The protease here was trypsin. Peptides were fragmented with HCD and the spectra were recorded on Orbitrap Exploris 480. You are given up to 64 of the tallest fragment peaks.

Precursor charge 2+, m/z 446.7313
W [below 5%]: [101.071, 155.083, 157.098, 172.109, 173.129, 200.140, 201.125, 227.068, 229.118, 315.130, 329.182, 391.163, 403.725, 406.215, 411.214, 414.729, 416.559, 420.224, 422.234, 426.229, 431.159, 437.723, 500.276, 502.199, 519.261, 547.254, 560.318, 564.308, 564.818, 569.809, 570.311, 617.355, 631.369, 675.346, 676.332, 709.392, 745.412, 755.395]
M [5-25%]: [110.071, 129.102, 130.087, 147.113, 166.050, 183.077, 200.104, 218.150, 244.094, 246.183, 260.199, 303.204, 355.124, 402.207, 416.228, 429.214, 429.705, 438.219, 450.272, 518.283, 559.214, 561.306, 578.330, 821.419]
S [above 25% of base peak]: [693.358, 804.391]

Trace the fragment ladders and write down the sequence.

Charge 2+ and m/z 446.7313 put the neutral mass of the precursor at 891.448 Da.

y ions, from the C-terminus, starting at water plus a proton (19.018):
y1 147.113: +128.095 = K
y2 246.183: +99.070 = V
y3 303.204: +57.021 = G
y4 450.272: +147.068 = F
y5 578.330: +128.058 = Q
y6 693.358: +115.028 = D
y7 821.419: +128.061 = Q
Gap from the last y ion to MH+: 71.04 = A

b series from the N-terminal end, starting value H+ (1.007):
b2 200.104: +199.097 = maybe A + Q; order not shown
b3 315.130: +115.026 = D

The peptide matched here is AQDQFGVK; its mass is calculated as 891.445 Da.

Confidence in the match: 0.99
Marked peaks: 101.071: immonium Q, 129.102: y1-H2O, 130.087: y1-NH3, 147.113: y1, 157.098: int GV, 172.109: a2, 183.077: b2-NH3, 200.104: b2, 244.094: int QD, 246.183: y2, 303.204: y3, 315.130: b3, 391.163: int DQF, 402.207: y7-H2O²⁺, 411.214: y7²⁺, 437.723: p-H2O²⁺, 438.219: p-NH3²⁺, 450.272: y4, 561.306: y5-NH3, 578.330: y5, 675.346: y6-H2O, 676.332: y6-NH3, 693.358: y6, 804.391: y7-NH3, 821.419: y7